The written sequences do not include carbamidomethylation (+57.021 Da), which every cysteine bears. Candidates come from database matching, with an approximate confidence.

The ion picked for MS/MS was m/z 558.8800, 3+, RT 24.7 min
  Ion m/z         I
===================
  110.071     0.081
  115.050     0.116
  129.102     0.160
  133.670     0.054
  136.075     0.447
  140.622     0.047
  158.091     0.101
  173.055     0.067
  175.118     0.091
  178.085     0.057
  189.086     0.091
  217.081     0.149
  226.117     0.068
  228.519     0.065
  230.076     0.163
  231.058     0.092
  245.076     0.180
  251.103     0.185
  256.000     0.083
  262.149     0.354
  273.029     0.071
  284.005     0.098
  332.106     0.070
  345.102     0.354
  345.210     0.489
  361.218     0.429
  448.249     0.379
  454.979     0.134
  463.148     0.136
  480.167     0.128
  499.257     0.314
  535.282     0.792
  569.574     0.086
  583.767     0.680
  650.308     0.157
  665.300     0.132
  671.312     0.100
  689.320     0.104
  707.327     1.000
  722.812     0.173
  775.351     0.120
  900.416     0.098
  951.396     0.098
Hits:
#1 GGDDYSEDEGDSSVSR, probability 99%
Modifications: none
Matched intensity: 62%
Cleavages seen: 11 of 15
Organism: Homo sapiens
Residues the ladder does not order: Y5-E7, D8-E9
Fragment assignments:
707.327: y7+
535.282: y5+
136.075: immonium Y
361.218: y3+
448.249: y4+
262.149: y2+
345.102: b4+
251.103: YS internal
245.076: ED internal
230.076: b3+
650.308: y6+
217.081: SE internal
115.050: b2+
689.320: y7-H2O+
158.091: y1-NH3+
951.396: y9+
231.058: DD internal
189.086: SE-CO internal
175.118: y1+
332.106: SED internal
173.055: GD internal

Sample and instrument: Taxonomy: Homo sapiens. The digest was prepared with trypsin. The data were collected using HCD fragmentation.